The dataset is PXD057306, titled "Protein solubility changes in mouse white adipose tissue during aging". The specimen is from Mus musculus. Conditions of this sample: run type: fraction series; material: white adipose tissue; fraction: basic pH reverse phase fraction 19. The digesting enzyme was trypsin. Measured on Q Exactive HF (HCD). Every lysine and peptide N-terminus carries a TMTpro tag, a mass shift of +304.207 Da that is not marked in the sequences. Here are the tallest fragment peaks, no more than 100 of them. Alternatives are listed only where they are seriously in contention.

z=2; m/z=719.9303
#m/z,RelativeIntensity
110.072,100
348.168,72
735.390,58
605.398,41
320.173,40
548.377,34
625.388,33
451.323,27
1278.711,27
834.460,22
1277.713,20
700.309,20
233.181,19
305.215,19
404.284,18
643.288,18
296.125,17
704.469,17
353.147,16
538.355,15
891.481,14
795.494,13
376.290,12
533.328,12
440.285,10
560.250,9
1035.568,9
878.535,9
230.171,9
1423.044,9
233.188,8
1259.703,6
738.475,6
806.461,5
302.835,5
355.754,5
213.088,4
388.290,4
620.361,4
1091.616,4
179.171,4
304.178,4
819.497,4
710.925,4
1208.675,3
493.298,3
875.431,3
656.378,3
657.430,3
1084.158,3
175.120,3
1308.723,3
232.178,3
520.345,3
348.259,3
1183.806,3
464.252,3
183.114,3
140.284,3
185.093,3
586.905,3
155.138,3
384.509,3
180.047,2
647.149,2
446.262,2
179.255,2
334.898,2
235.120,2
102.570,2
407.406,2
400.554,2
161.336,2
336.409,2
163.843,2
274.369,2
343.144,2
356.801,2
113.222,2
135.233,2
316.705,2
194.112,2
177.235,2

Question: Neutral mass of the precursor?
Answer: (m/z − 1.00728) × 2 = 1437.846 Da.

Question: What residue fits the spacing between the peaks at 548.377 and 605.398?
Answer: A gap of 57.021 fits glycine (G), residue mass 57.021.

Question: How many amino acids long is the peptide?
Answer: A total of 8 residues.

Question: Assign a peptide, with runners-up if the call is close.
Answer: VESDVGPK
Assignment confidence: confident, 99%

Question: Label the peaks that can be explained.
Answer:
tag ion	305.215
a(1)	376.290
b(1)	404.284
y(1)	451.323
b(2)	533.328
y(2)	548.377
y(3)	605.398
b(3)	620.361
y(4)	704.469
p-H2O++	710.925
b(4)	735.390
a(5)	806.461
y(5)	819.497
b(5)	834.460
b(6)	891.481
y(7)	1035.568

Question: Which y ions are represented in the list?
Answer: y1, y2, y3, y4, y5 and y7.

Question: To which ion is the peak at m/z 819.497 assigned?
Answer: m/z 819.497 is identified as y(5), representing the last 5 residues (DVGPK), charge 1+.